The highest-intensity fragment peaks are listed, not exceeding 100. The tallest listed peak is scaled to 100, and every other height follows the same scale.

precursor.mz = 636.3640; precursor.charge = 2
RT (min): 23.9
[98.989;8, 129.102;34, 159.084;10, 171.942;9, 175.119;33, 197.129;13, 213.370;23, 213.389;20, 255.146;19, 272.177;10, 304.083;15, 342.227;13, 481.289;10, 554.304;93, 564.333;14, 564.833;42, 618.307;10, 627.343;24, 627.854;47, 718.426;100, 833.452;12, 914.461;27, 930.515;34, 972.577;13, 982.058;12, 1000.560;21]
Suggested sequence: GRKPN(+0.98)GIYIPR
Certainty: 99%
Elemental formula: C57H94N18O15
Theoretical neutral mass: 1270.7146 Da
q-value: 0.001
Protein match: GMC family oxidoreductase (V1I91_09735, A0ABU7ITY0)
Neutral mass: 1270.713 Da
Order not fixed by the main ion series: G1-K3, G6-I9
Matched peaks: 175.12: y1, 272.18: y2, 718.43: y6, 833.45: y7, 930.52: y8, 342.23: b3, 554.30: b5, 1000.56: b9, 255.15: y2-NH3, 627.85: precursor-NH3++

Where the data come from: Sample organism: Maribacter sp. MAR_2009_72. Sample details: strain: MAR_2009_72 (DSM 29384); material: cells; medium: HaHa_100V with 0.3 g/L casamino acids; treatment: galactose; dose: 2 g/L; time: harvest at OD600 0.25. Proteins were digested with trypsin. Fragmentation by HCD; spectra measured on Q Exactive HF.